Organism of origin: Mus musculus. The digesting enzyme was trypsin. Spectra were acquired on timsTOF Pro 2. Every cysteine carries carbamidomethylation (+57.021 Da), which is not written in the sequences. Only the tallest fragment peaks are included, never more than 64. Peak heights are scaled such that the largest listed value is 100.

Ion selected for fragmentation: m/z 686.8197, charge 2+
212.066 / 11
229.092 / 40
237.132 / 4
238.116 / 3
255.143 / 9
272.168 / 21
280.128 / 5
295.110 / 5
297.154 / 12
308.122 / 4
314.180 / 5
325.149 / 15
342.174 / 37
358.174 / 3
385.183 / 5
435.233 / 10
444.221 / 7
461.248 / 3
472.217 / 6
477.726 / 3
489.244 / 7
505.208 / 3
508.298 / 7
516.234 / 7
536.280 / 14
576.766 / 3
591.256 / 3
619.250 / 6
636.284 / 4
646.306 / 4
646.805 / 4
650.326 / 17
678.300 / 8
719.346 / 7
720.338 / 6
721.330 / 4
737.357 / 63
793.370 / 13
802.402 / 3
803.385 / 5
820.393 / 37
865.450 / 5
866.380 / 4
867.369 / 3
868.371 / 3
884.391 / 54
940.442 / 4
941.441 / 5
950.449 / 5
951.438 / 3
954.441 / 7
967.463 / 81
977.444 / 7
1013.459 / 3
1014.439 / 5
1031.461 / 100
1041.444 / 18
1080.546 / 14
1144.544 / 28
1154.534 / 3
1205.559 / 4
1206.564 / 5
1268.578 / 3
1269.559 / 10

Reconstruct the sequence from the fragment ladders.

For precursor m/z 686.8197 and charge 2+: neutral mass 1371.625 Da.

For the y series, read from the C-terminus and start from water plus a proton (19.018):
y2 272.168: +253.150 = maybe P + R; order not shown
y3 435.233: +163.065 = Y
y4 536.280: +101.047 = T
y5 650.326: +114.046 = N
y6 737.357: +87.031 = S
y7 884.391: +147.034 = M(+15.99)
y8 1031.461: +147.070 = F
y9 1144.544: +113.083 = L/I
From: last y ion; to: whole peptide (MH+); difference: 228.09 = maybe M + P, or N + N; order not shown

From the N-terminus, the b series, with one proton (1.007) as its origin:
b2 229.092: +228.085 = maybe M + P, or N + N; order not shown
b3 342.174: +113.082 = L/I
b4 489.244: +147.070 = F
b5 636.284: +147.040 = M(+15.99)

The steps fix [228.085 Da]LFM(+15.99)SNTY[253.150 Da], where a mass stands for residues that they leave open. Leu and Ile weigh the same, so both are written L.

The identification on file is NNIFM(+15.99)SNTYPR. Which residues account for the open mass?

The gap of 228.085 is NN, calculated 228.086.
The gap of 253.150 is PR, calculated 253.154.
Peptide mass: 1371.624 Da (calculated).

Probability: 99%
Ions assigned:
* 272.168 = y2
* 435.233 = y3
* 536.280 = y4
* 650.326 = y5
* 737.357 = y6
* 884.391 = y7
* 1031.461 = y8
* 516.234 = y8++
* 1144.544 = y9
* 229.092 = b2
* 342.174 = b3
* 489.244 = b4
* 636.284 = b5
* 255.143 = y2-NH3
* 719.346 = y6-H2O
* 720.338 = y6-NH3
* 820.393 = y7-CH4SO
* 866.380 = y7-H2O
* 867.369 = y7-NH3
* 967.463 = y8-CH4SO
* 1013.459 = y8-H2O
* 1014.439 = y8-NH3
* 1080.546 = y9-CH4SO
* 212.066 = b2-NH3
* 325.149 = b3-NH3
* 472.217 = b4-NH3
* 619.250 = b5-NH3
* 314.180 = a3
* 461.248 = a4
* 678.300 = p-NH3++
* 295.110 = int(FM(+15.99))
* 868.371 = y7-NH3 M+1